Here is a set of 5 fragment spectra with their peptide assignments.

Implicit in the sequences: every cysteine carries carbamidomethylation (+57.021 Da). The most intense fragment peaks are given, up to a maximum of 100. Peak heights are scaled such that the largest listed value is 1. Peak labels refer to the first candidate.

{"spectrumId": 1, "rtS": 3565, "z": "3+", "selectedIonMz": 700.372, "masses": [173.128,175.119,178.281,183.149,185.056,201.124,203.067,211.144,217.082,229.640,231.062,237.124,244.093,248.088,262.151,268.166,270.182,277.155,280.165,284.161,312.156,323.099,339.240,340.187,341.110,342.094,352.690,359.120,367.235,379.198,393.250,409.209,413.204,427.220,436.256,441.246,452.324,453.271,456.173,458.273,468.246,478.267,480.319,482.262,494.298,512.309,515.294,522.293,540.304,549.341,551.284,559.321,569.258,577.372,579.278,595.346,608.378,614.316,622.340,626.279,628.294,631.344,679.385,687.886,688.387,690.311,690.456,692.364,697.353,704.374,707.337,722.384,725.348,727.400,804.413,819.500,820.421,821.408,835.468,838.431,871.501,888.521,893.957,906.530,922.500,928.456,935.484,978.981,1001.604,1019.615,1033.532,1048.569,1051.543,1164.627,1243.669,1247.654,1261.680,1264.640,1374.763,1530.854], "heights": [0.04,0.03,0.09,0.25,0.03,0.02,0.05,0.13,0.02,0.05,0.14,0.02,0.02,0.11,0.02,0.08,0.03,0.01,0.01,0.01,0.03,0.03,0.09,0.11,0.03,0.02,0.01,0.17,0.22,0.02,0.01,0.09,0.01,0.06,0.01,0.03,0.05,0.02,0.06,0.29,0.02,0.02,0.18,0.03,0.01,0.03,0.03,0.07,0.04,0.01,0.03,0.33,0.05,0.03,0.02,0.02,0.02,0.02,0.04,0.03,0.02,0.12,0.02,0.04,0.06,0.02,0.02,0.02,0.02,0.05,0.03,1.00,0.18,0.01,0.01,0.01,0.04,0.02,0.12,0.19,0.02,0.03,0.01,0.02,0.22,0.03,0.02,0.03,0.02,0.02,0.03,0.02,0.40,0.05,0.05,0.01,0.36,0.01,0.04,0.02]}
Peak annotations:
- 175.119: y1 +R
- 262.151: y2 +S
- 458.273: y4 +PV
- 229.640: y4^2
- 559.321: y5 +T
- 280.165: y5^2
- 722.384: y6 +Y
- 835.468: y7 +I
- 922.500: y8 +S
- 1247.654: y11 +PID
- 1264.640: b12
- 441.246: y4-NH3
- 704.374: y6-H2O
- 352.690: y6-H2O^2
- 217.082: a2
- 268.166: PIG internal
- 270.182: IGV internal
- 284.161: PVS internal
- 367.235: PIGV internal
- 413.204: PIDS internal
- 480.319: PIGVI internal
- 577.372: PIGVIP internal
Interpretation: EDQPIGVIPIDSIYTPVSR
Estimated confidence: 90%
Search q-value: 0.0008
Precursor neutral mass: 2098.094 Da

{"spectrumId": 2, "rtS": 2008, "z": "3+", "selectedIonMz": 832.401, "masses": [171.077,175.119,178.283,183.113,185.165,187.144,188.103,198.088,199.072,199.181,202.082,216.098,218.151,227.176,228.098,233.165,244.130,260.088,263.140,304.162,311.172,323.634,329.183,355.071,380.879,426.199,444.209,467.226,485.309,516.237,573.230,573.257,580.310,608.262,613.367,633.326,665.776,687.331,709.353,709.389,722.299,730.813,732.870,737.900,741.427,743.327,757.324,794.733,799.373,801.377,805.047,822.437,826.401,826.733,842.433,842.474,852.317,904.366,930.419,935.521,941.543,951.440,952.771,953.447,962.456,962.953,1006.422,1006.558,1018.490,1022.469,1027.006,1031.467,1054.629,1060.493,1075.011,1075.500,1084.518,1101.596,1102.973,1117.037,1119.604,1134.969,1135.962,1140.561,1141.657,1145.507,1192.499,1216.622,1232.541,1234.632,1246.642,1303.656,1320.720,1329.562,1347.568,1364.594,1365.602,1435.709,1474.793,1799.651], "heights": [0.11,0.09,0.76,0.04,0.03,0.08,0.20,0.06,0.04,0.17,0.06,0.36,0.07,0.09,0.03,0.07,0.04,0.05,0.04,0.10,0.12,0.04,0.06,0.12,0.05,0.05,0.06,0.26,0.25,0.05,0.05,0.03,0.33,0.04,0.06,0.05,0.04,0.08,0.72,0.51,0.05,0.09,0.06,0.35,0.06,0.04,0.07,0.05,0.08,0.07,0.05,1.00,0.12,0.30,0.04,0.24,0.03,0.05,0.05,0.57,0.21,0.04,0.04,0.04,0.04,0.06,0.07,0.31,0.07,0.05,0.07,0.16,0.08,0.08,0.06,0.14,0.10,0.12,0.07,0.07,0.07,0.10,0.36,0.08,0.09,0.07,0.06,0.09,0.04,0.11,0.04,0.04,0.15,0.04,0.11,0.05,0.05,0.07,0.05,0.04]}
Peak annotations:
- 175.119: y1 +R
- 304.162: y2 +E
- 467.226: y3 +Y
- 580.310: y4 +I
- 709.353: y5 +E
- 822.437: y6 +L
- 935.521: y7 +L
- 1006.558: y8 +A
- 732.870: y12^2
- 962.456: y16^2
- 1140.561: y19^2 +LDK
- 216.098: b2 +NT
- 329.183: b3 +L
- 444.209: b4 +D
- 687.331: b6 +KD
- 801.377: b7 +N
- 1031.467: b9 +TE
- 516.237: b9^2
- 1145.507: b10 +N
- 573.257: b10^2
- 953.447: y16-H2O^2
- 1075.011: y18-H2O^2
- 1075.500: y18-NH3^2
- 198.088: b2-H2O
- 199.072: b2-NH3
- 311.172: b3-H2O
- 426.199: b4-H2O
- 188.103: a2
- 826.401: precursor-H2O^3
- 826.733: precursor-NH3^3
- 199.181: LL-CO internal
- 227.176: LL internal
- 244.130: DK internal
- 962.953: y16^2 isotope
Interpretation: NTLDKDNTENTDQALLEIYER
Estimated confidence: 99%
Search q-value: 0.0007
Precursor neutral mass: 2494.181 Da

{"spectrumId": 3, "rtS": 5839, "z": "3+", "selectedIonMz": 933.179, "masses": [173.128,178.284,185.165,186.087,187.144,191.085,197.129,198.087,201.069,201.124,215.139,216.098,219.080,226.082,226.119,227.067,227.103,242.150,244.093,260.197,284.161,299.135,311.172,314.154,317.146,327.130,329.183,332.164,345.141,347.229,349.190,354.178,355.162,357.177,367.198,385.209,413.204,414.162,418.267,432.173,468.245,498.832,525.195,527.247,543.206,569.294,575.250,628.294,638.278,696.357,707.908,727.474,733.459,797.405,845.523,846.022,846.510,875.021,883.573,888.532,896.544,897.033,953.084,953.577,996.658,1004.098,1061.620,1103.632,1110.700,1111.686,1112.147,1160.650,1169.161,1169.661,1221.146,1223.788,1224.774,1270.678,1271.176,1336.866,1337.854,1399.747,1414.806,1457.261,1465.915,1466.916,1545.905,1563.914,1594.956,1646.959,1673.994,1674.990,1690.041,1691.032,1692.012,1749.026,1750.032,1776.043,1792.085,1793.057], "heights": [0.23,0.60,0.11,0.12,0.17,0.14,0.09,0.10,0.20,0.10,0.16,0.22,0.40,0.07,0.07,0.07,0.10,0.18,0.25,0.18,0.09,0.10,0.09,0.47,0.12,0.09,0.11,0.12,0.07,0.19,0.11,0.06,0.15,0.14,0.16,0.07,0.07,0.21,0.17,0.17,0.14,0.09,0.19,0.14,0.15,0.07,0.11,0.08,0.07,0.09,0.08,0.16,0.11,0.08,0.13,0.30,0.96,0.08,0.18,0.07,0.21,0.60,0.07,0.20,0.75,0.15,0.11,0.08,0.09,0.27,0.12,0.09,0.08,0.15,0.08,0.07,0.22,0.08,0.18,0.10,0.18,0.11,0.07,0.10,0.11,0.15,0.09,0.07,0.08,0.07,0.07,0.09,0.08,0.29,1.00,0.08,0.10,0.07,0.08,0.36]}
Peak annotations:
- 260.197: y2 +IK
- 347.229: y3 +S
- 418.267: y4 +A
- 727.474: y7 +PVI
- 883.573: y8 +R
- 996.658: y9 +I
- 498.832: y9^2
- 1110.700: y10 +N
- 1223.788: y11 +I
- 1336.866: y12 +L
- 1004.098: y18^2
- 1061.620: y19^2 +D
- 1112.147: y20^2 +T
- 1169.661: y21^2 +D
- 219.080: b2 +MS
- 332.164: b3 +I
- 575.250: b5 +QD
- 201.124: y4-NH3^2
- 1103.632: y20-NH3^2
- 1160.650: y21-H2O^2
- 201.069: b2-H2O
- 314.154: b3-H2O
- 191.085: a2
- 311.172: SIQ-H2O internal
- 327.130: QDT-H2O internal
- 329.183: SIQ internal
- 345.141: QDT internal
- 357.177: IQD internal
Interpretation: MSIQDTDSITP(+15.99)QQLINIRPVIASIK
Estimated confidence: 99%
Precursor neutral mass: 2796.515 Da

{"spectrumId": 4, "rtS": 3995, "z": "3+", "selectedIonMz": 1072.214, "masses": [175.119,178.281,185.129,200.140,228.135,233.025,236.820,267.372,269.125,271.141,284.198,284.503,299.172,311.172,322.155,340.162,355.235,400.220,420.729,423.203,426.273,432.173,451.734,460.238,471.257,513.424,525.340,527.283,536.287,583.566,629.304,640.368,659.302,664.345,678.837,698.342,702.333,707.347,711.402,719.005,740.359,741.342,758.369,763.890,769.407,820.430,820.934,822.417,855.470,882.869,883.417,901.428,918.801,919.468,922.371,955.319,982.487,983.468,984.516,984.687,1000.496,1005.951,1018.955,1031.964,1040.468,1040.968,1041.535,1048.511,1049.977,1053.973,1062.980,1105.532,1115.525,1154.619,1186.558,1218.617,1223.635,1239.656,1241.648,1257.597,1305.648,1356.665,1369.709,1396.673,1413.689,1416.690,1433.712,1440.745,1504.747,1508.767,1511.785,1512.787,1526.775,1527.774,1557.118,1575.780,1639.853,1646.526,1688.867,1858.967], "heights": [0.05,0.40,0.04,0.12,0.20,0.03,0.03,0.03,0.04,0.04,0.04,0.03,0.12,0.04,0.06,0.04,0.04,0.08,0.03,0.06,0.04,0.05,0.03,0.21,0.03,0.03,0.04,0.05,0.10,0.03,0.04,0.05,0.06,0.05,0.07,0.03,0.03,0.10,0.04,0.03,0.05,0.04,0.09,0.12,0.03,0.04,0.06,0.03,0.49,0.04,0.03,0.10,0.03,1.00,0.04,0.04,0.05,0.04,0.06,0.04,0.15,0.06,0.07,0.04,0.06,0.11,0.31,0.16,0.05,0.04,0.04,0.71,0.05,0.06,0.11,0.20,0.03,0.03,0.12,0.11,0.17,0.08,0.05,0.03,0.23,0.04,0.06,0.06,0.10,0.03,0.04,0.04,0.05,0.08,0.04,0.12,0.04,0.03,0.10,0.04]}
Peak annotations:
- 175.119: y1 +R
- 322.155: y2 +M(+15.99)
- 423.203: y3 +T
- 536.287: y4 +L
- 664.345: y5 +Q
- 822.417: y7 +GT
- 919.468: y8 +P
- 460.238: y8^2
- 1048.511: y9 +E
- 1105.532: y10 +G
- 1218.617: y11 +I
- 1305.648: y12 +S
- 1433.712: y13 +Q
- 1504.747: y14 +A
- 1575.780: y15 +A
- 1688.867: y16 +I
- 1858.967: y18 +GI
- 228.135: b2 +NL
- 299.172: b3 +A
- 400.220: b4 +T
- 901.428: b9
- 1000.496: b10 +V
- 1186.558: b12 +GE
- 1257.597: b13 +A
- 1356.665: b14 +V
- 1413.689: b15 +G
- 1526.775: b16 +I
- 1639.853: b17 +I
- 855.470: y8-CH4SO
- 984.516: y9-CH4SO
- 1041.535: y10-CH4SO
- 1154.619: y11-CH4SO
- 1241.648: y12-CH4SO
- 1369.709: y13-CH4SO
- 1416.690: y13-NH3
- 1440.745: y14-CH4SO
- 1511.785: y15-CH4SO
- 883.417: b9-H2O
- 982.487: b10-H2O
- 983.468: b10-NH3
- 1396.673: b15-NH3
- 1508.767: b16-H2O
- 200.140: a2
- 185.129: LA internal
- 271.141: AAQ internal
- 284.198: GII internal
- 355.235: GIIA internal
- 1512.787: y15-CH4SO isotope
- 1527.774: b16 isotope
Interpretation: NLATGTDVEVGEAVGIIAAQSIGEPGTQLTM(+15.99)R
Estimated confidence: 99%
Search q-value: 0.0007
Precursor neutral mass: 3213.620 Da

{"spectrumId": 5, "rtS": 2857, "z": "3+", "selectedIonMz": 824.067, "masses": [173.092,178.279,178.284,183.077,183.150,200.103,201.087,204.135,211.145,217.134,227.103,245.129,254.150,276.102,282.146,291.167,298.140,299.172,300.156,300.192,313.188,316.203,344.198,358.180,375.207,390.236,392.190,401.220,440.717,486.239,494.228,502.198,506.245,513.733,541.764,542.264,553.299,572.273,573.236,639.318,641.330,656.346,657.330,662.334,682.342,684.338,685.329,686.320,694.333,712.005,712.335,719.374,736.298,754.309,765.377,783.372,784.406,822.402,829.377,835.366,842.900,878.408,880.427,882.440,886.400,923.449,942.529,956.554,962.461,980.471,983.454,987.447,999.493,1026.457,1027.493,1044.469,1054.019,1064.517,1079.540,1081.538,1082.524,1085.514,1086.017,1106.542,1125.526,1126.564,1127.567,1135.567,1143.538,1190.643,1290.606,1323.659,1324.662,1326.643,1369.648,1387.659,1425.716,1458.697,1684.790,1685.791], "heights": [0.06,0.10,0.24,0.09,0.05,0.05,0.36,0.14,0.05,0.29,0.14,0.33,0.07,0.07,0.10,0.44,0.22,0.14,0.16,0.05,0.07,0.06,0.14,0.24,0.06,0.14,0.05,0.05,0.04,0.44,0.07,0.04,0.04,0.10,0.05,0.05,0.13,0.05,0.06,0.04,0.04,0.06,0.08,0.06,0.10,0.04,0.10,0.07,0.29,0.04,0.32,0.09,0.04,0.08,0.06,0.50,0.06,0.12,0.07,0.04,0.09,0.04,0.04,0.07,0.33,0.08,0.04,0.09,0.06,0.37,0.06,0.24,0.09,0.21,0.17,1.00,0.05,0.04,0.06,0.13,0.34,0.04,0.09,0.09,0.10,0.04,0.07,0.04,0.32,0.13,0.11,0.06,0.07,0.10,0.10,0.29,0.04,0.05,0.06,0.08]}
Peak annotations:
- 682.342: y6
- 829.377: y7 +M(+15.99)
- 886.400: y8 +G
- 987.447: y9 +T
- 494.228: y9^2
- 1044.469: y10 +G
- 1143.538: y11 +V
- 572.273: y11^2
- 1290.606: y12 +F
- 1387.659: y13 +P
- 694.333: y13^2
- 200.103: b2 +QA
- 299.172: b3 +V
- 656.346: b6 +PLM(+15.99)
- 980.471: y10-CH4SO
- 1026.457: y10-H2O
- 513.733: y10-H2O^2
- 1079.540: y11-CH4SO
- 1125.526: y11-H2O
- 1323.659: y13-CH4SO
- 1369.648: y13-H2O
- 662.334: y13-CH4SO^2
- 685.329: y13-H2O^2
- 183.077: b2-NH3
- 282.146: b3-NH3
- 639.318: b6-NH3
- 1324.662: y13-CH4SO isotope
Interpretation: QAVPLM(+15.99)NPESPFVGTGM(+15.99)EHVAAR
Estimated confidence: 90%
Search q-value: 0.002
Precursor neutral mass: 2469.179 Da

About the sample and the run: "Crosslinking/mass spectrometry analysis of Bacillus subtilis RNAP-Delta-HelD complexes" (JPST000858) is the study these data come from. Crosslinking mass spectrometry was used to probe how binding of the delta subunit and HelD reshapes Bacillus subtilis RNA polymerase. RNAP purified from a helD/rpoE deletion strain was assembled alone, with delta, with HelD, or with both. Each complex was crosslinked with sulfo-SDA and analysed unfractionated and as size-exclusion fractions enriched for crosslinked peptides. The proteins were cleaved with trypsin. Acquisition was done on Orbitrap Fusion Lumos.